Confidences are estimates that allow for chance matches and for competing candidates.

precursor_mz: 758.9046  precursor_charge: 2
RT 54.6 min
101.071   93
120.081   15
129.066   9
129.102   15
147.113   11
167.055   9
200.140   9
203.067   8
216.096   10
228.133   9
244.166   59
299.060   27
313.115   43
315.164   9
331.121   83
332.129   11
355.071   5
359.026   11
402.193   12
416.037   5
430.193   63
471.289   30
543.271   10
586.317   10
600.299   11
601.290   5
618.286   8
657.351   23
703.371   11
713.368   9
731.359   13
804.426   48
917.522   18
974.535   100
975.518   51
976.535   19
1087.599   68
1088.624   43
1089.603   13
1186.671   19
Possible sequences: {"DSQVLGLFADGGLPK": "99%"}
Modifications: none
Matched intensity: 74%
Bond coverage: 11 of 14
Protein match: Alkaline phosphatase 3 (phoB, P19405)
Location: 227-241
Protein's organism: Bacillus subtilis
Measured neutral mass: 1515.795 Da
Fragment ions:
| m/z | ion |
|---|---|
| 101.071 | immonium Q |
| 120.081 | immonium F |
| 129.102 | y1-H2O |
| 147.113 | y1 |
| 200.140 | internal QV-CO |
| 203.067 | b2 |
| 216.096 | internal SQ |
| 228.133 | internal QV |
| 244.166 | y2 |
| 313.115 | b3-H2O |
| 315.164 | internal SQV |
| 331.121 | b3 |
| 430.193 | b4 |
| 471.289 | y5 |
| 543.271 | b5 |
| 586.317 | y6 |
| 600.299 | b6 |
| 657.351 | y7 |
| 804.426 | y8 |
| 917.522 | y9 |
| 974.535 | y10 |
| 1087.599 | y11 |
| 1186.671 | y12 |

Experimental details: The material is from Bacillus subtilis. The study compares the proteome of Bacillus subtilis grown in two biofilm modes, pellicle biofilm and swarming, and the bacterial response to cerium oxide and SiO2 nanoparticles at high and low concentrations in each mode. Shotgun proteomics was used to find differences linked to growth mode, such as sporulation, and to nanoparticle exposure, such as iron homeostasis. Cell pellets lysed in urea/CTAB buffer, proteins embedded in photopolymerised polyacrylamide plugs, reduced, alkylated, in-gel trypsin digestion; nanoLC C18 (nanoACQUITY) coupled to Q Exactive Plus, positive mode, top-10 data-dependent HCD. Recorded for this sample: strain: NCIB3610. The proteins had been digested by trypsin.